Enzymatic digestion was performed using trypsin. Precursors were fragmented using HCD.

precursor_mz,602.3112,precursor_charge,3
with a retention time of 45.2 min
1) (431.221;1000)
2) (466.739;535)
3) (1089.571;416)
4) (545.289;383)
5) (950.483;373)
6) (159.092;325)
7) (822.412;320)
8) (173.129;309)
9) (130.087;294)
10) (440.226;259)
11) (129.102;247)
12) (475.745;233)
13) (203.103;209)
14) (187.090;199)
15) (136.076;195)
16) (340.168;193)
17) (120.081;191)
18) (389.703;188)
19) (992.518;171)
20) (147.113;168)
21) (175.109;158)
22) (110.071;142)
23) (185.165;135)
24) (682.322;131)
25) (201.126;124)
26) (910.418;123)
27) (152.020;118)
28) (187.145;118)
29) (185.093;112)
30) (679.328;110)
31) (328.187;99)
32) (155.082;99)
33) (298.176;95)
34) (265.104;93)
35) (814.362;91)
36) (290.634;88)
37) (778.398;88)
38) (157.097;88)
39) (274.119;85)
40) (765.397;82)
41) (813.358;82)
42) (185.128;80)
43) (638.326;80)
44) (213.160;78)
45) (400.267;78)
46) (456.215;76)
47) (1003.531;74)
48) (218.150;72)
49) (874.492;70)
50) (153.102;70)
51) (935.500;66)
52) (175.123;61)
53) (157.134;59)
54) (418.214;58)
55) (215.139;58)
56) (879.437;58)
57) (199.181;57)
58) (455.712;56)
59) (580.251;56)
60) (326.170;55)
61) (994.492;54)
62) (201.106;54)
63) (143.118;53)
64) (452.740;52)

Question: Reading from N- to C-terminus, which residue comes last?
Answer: Residue: lysine (K).

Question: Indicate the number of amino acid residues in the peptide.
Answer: It has 16 residues.

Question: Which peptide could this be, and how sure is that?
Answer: TTIVDWPGLGYSDRPK
Certainty: near certain

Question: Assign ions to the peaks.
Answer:
y1: 147.113
y3: 400.267
y6: 765.397
y7: 822.412
y8: 935.500
y9: 992.518
y10: 1089.571
y10²⁺: 545.289
y11²⁺: 638.326
b2: 203.103
y1-H2O: 129.102
y1-NH3: 130.087
b2-H2O: 185.093
b3-H2O: 298.176
a2: 175.109
internal IVD: 328.187
imm. Y: 136.076
imm. W: 159.092

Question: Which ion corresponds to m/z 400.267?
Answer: Ion: y3. m/z: 400.267. Corresponds to the last 3 residues (RPK), charge 1+.